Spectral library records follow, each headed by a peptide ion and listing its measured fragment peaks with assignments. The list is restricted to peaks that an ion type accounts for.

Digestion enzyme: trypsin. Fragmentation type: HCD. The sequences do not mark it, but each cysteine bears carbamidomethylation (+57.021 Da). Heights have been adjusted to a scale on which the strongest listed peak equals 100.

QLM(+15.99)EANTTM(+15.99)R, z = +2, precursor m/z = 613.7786
175.119(17) y1
214.155(27) a2
224.138(15) b2-H2O
242.152(19) b2
372.158(100) b3-NH3
423.196(13) y3
501.206(36) b4-NH3
524.247(15) y4
574.295(56) y5-CH4SO
604.775(47) parent-H2O^2
605.276(50) parent-NH3^2
638.292(76) y5
645.333(64) y6-CH4SO
709.334(58) y6
774.376(61) y7-CH4SO
838.375(71) y7
921.413(54) y8-CH4SO
985.405(22) y8
Confidence: almost certain, 99%

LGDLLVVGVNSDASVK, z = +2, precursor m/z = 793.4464
227.175(8) int(LL)
286.139(81) b3
326.243(8) int(LLV)
342.202(6) int(DLL)
371.228(23) a4
399.223(46) b4
404.252(19) y4
484.316(9) a5
512.308(23) b5
583.380(7) a6
611.376(23) b6
720.350(28) y7
819.428(6) y8
876.444(88) y9
975.509(100) y10
1074.580(68) y11
1187.666(26) y12
Confidence: almost certain, 99%

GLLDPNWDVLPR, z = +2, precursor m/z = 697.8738
143.118(34) a2
171.113(26) b2
175.119(11) y1
201.123(13) int(LD-CO)
212.103(13) int(PN)
229.118(15) int(LD)
272.171(17) y2
385.255(15) y3
484.325(20) y4
498.767(27) y8^2
513.213(10) int(DPNW)
599.352(19) y5
785.431(28) y6
899.479(12) y7
996.525(100) y8
1111.545(20) y9
1224.634(11) y10
Confidence: almost certain, 99%

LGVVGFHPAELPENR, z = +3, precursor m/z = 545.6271
171.113(11) b2
175.119(9) y1
270.181(11) b3
289.161(10) y2
342.156(15) int(GFH)
441.221(11) int(VGFH)
515.256(20) y4
522.762(11) y9-H2O^2
531.769(10) y9^2
600.334(25) b12-H2O^2
628.338(10) y5
633.816(8) y11^2
683.351(13) y12^2
683.852(18) y12^2 isotope
757.385(8) y6
761.392(18) y14^2
828.419(9) y7
860.484(13) b9-H2O
925.472(100) y8
Confidence: almost certain, 99%